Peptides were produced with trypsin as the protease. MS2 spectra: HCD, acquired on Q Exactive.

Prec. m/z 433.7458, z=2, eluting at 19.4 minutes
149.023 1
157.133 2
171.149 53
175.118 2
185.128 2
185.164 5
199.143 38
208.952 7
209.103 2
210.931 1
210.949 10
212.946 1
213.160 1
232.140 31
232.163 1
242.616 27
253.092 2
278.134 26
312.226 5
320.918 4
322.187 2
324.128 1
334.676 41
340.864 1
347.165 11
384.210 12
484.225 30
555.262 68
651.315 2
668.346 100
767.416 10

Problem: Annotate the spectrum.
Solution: 175.118 y1; 232.140 y2; 347.165 y3; 484.225 y4; 242.616 y4(2+); 555.262 y5; 278.134 y5(2+); 668.346 y6; 334.676 y6(2+); 767.416 y7; 384.210 y7(2+); 199.143 b2; 312.226 b3; 651.315 y6-NH3; 171.149 a2; 157.133 internal IA-CO; 185.128 internal IA; 185.164 internal VI-CO; 209.103 internal AH; 213.160 internal VI; 253.092 internal HD; 322.187 internal IAH; 324.128 internal AHD

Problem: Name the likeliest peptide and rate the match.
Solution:
  VVIAHDGR	0.99

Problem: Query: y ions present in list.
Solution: y1, y2, y3, y4, y5, y6 and y7.